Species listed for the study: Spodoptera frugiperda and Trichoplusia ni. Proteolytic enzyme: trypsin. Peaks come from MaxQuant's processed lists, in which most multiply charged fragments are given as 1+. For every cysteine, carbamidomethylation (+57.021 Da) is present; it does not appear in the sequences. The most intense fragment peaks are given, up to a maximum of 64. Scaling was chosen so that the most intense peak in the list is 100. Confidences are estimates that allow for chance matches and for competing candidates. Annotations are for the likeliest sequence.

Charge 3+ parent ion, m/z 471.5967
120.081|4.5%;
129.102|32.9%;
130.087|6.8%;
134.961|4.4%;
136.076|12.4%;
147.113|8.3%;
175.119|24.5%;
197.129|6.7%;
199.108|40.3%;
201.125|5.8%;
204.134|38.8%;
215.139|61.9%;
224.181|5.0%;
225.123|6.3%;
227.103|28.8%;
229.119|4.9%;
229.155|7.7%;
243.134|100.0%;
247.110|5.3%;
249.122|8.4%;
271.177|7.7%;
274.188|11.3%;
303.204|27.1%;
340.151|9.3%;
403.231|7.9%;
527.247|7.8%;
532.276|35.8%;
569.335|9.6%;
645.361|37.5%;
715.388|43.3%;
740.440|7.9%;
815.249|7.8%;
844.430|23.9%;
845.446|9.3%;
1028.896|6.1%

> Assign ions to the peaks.
175.119  y1
274.188  y2
403.231  y3
532.276  y4
645.361  y5
569.335  b5

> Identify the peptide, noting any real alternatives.
KLPTEAQIEEVR (0.99)

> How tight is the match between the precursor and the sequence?
The deviation from the calculated m/z of 471.5963 is +0.8 ppm.

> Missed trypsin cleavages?
1; cleavage was missed after K1.

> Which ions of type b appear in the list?
b5.